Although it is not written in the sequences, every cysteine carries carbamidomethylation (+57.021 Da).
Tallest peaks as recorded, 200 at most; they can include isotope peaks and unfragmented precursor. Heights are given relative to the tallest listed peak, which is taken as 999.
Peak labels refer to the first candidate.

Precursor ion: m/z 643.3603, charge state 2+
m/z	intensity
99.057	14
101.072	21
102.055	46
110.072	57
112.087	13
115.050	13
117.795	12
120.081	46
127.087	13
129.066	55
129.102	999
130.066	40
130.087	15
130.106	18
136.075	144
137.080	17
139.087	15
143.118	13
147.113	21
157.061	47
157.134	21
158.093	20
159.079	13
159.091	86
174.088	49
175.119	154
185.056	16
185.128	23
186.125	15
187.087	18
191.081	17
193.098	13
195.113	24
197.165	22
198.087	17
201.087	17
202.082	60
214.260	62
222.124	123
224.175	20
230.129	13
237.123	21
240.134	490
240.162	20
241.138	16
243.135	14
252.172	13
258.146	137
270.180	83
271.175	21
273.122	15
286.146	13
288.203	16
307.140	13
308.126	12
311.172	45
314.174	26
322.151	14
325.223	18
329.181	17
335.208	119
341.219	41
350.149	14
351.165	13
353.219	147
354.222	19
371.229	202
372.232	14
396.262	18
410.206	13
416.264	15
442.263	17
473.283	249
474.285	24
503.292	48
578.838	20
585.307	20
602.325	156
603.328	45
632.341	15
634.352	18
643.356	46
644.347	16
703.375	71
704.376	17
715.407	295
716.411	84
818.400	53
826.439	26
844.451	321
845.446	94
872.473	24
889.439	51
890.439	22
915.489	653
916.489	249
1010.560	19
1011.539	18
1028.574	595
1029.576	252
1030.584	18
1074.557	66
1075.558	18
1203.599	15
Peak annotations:
175.119  y1
288.203  y2
416.264  y3
473.283  y4
602.325  y5
715.407  y6
844.451  y7
915.489  y8
1028.574  y9
578.838  y10^2+
258.146  b2
371.229  b3
442.263  b4
158.093  y1-NH3
271.175  y2-NH3
826.439  y7-H2O
1010.560  y9-H2O
1011.539  y9-NH3
240.134  b2-H2O
353.219  b3-H2O
102.055  a1
634.352  p-H2O^2+
643.356  p^2+
157.134  LA-CO internal
185.128  LA internal
201.087  AE internal
243.135  EL internal
314.174  LAE internal
101.072  immonium Q
112.087  immonium R-NH3
241.138  b2-H2O 13C
354.222  b3-H2O 13C
372.232  b3 13C
474.285  y4 13C
603.328  y5 13C
716.411  y6 13C
916.489  y8 13C
1029.576  y9 13C
1030.584  y9 13C2
Peptide call: EKLAELEGQLR (high, 99%)
Modifications: none; Theoretical neutral mass: 1284.7038 Da; Intensity explained: 59%; Bond coverage: 10 of 10; Source protein: Myosin motor domain-containing protein (DPMN_026642, A0A9D4RDQ0); Protein positions: 1692-1702; Protein's organism: Dreissena polymorpha

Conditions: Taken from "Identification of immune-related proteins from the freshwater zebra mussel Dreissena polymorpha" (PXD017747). The specimen is from Dreissena polymorpha. Enzyme: trypsin. Which instrument? Q Exactive HF.